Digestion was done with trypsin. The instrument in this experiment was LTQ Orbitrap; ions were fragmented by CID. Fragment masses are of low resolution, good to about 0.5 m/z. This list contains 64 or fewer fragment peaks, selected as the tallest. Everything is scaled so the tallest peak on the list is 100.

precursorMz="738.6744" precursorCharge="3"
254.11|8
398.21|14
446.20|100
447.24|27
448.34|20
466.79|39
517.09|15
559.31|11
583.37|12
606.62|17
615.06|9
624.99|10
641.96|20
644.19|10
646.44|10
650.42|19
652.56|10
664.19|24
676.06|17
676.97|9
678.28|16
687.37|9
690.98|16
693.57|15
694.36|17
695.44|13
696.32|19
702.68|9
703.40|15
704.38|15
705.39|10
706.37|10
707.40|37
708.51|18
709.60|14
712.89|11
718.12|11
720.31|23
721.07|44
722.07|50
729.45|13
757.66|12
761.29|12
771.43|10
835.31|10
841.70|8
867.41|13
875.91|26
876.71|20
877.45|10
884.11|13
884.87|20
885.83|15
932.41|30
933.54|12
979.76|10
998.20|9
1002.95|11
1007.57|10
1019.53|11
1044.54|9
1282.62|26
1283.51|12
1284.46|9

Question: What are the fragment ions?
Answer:
446.20  y4
650.42  y6
707.40  y7
835.31  y8
932.41  y9
466.79  y9^2
1019.53  y10
718.12  y14^2
761.29  y15^2
884.11  y18^2
693.57  b7
979.76  b10
1282.62  b13
641.96  b13^2
884.87  b18^2
447.24  y4+i
708.51  y7+i
1283.51  b13+i

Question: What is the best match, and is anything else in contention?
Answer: KTAFGTSSAQTDSPQGGM(+15.99)PSSR - 0.99